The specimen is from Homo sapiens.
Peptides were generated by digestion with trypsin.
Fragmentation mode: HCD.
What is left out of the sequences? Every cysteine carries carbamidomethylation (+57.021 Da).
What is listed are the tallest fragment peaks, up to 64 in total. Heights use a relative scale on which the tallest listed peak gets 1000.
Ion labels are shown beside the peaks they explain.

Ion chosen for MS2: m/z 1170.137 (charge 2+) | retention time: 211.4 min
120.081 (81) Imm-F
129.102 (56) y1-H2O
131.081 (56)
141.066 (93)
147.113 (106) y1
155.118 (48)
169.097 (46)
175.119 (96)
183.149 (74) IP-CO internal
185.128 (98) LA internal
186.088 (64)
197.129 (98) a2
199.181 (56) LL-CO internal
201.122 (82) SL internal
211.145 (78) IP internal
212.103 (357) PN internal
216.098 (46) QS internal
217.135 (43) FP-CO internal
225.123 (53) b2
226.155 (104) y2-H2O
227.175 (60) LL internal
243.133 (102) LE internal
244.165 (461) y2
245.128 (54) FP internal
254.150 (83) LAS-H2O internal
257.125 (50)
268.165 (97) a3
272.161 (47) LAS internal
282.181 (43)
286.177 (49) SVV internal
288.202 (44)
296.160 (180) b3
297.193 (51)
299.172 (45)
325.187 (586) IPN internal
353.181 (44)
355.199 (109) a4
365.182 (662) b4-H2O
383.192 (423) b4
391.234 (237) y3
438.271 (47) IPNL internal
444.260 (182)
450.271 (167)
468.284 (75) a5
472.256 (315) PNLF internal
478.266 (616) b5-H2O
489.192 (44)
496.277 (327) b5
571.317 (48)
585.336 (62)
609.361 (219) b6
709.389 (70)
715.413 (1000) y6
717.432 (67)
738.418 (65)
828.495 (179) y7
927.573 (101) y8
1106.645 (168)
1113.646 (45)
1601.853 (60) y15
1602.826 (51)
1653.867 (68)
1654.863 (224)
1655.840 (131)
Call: [Gln->pyro-Glu]-QLASLLEGTSDQSVVIPNLFPK (very high, 99%)
Modifications: cyclisation to pyroglutamate on the N-terminus | Chemical formula: C106H171N25O34 | Bonds covered: 12 of 21 | Species: Homo sapiens | Observed mass: 2338.259 Da